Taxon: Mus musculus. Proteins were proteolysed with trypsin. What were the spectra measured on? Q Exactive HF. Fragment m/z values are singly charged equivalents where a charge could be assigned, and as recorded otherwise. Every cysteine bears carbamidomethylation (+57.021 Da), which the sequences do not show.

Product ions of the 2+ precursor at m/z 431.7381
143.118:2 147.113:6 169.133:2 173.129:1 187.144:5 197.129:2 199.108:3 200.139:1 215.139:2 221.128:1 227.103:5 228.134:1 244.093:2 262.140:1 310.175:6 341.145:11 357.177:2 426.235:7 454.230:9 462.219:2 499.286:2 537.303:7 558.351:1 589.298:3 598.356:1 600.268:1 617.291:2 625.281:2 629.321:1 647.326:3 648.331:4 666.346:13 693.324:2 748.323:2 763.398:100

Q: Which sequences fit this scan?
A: VPENIYK, secure, 99%

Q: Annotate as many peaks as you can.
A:
- y1, 147.113
- a2, 169.133
- b2, 197.129
- int(PE-CO), 199.108
- int(NI-CO), 200.139
- int(PE), 227.103
- int(NI), 228.134
- int(EN), 244.093
- y2, 310.175
- int(PEN), 341.145
- int(ENI), 357.177
- int(PENI), 454.230
- y4, 537.303
- int(PENIY), 617.291
- y5-H2O, 648.331
- y5, 666.346
- y6, 763.398

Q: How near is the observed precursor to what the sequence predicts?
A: m/z (calc) = 431.7371; error = +2.3 ppm.